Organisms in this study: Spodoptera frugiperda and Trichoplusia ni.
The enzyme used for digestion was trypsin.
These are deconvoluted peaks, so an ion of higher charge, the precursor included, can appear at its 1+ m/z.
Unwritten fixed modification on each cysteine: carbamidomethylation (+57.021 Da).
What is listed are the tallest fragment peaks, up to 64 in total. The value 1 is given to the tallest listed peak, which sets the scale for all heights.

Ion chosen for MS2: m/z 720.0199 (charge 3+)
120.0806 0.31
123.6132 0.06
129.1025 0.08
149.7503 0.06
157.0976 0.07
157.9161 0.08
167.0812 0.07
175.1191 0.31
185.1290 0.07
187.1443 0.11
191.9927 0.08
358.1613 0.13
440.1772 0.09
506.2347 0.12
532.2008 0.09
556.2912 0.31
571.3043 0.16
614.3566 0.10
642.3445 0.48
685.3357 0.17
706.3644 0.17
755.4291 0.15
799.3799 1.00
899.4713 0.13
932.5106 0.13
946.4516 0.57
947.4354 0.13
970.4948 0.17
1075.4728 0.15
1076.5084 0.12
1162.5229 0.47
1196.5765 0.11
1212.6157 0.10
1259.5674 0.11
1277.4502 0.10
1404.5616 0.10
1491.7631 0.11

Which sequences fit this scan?
  KEEIAALSGPSEFNEFYAR (0.99)

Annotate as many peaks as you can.
799.3799: y6
946.4516: y7
642.3445: b6
1162.5229: y9
120.0806: immonium F
556.2912: y4
175.1191: y1
685.3357: y5
571.3043: b5
1075.4728: y8
755.4291: b7
899.4713: b9
1259.5674: y10
1212.6157: b12
185.1290: internal-IA

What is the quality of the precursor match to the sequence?
With a calculated m/z of 720.0199, the error comes to 0.0 ppm.

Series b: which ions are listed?
b5, b6, b7, b9 and b12.

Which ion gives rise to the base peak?
The identity of the m/z 799.3799 peak is y6: the last 6 residues (NEFYAR), charge 1+.